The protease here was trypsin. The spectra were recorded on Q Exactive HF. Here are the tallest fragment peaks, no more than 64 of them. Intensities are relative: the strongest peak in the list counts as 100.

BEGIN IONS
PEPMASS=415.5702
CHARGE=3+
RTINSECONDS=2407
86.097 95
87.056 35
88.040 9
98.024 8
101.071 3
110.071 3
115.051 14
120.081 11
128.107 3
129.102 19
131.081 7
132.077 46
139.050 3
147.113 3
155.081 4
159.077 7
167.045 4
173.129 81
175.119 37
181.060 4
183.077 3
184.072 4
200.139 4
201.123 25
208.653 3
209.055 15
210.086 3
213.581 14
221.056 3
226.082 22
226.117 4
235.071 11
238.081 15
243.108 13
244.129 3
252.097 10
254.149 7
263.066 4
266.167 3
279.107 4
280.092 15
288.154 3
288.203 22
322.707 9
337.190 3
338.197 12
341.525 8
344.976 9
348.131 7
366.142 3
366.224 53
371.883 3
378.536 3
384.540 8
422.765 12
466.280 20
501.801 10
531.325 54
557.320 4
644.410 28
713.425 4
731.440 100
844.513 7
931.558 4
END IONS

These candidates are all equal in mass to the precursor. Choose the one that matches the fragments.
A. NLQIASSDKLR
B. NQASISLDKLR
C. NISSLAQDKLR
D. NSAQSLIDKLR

The peptide is NQASISLDKLR (B). Per candidate, the matched b and y ions number 5 for A, 15 for B, 5 for C and 9 for D.

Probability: 99%
Peak identities: 86.097 = imm(L/I), 87.056 = a1, 88.040 = imm(D), 101.071 = imm(Q), 131.081 = AS-CO internal, 159.077 = AS internal, 173.129 = SI-CO internal, 175.119 = y1, 200.139 = y3-NH3++, 201.123 = SI internal, 208.653 = y3++, 226.082 = b2-NH3, 243.108 = b2, 244.129 = DK internal, 266.167 = y4++, 288.154 = SIS internal, 288.203 = y2, 322.707 = y5++, 366.224 = y6++, 422.765 = y7++, 466.280 = y8++, 501.801 = y9++, 531.325 = y4, 557.320 = y10-NH3++, 644.410 = y5, 713.425 = y6-H2O, 731.440 = y6, 844.513 = y7, 931.558 = y8